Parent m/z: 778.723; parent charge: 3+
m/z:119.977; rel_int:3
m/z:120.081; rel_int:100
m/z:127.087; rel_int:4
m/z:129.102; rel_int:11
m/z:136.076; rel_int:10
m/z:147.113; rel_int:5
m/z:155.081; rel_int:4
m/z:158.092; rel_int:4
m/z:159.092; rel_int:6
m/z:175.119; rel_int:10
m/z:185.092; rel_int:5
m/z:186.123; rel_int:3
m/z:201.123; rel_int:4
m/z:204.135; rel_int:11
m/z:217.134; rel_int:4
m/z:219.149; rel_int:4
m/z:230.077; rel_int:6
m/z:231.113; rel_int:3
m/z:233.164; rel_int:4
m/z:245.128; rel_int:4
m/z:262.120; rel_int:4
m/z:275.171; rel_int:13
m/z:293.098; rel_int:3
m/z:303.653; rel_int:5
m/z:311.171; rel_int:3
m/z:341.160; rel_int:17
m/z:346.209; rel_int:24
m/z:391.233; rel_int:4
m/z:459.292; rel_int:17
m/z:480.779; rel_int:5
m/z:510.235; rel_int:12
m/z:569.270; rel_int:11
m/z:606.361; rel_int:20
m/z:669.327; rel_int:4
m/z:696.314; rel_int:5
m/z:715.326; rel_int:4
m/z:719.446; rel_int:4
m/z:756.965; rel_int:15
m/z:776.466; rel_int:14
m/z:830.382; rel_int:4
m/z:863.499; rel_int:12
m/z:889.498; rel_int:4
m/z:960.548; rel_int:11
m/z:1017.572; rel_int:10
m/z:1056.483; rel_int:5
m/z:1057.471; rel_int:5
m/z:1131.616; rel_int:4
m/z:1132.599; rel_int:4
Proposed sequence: EPFPGWIDNFNGPSGLFIAAGK, 0.90; alternatively EPFPGWIDNFNGPSGIFIAAGK, 0.05
Modifications: none; Formula: C111H156N26O30; Monoisotopic mass: 2333.1481 Da; Share of listed intensity explained: 78%; Bond coverage: 13 of 21; Stretches of unproven order: E1-N9
Identified fragments for the leading candidate: 120.081 [imm. F]; 346.209 [y4]; 606.361 [y6]; 459.292 [y5]; 341.160 [internal PGW]; 776.466 [y8]; 275.171 [y3]; 510.235 [b5-H2O]; 863.499 [y9]; 960.548 [y10]; 129.102 [y1-H2O]; 204.135 [y2]; 569.270 [internal PGWID]; 1017.572 [y11]; 159.092 [imm. W]; 230.077 [internal DN]; 696.314 [b6-H2O]; 1056.483 [b9]; 480.779 [y10²⁺]; 185.092 [internal PS]; 147.113 [y1]; 1131.616 [y12]; 127.087 [internal PG-CO]; 155.081 [internal PG]; 217.134 [internal PF-CO]; 245.128 [internal PF]; 262.120 [internal NF]; 719.446 [y7]; 186.123 [y2-H2O]

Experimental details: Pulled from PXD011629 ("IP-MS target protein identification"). The sample: material: SDS-PAGE gel band of immunoprecipitate; treatment: immunoprecipitation with monoclonal antibody; extract: antibody pull-down, in-gel digest. The protease used was trypsin. Precursor fragmentation: HCD.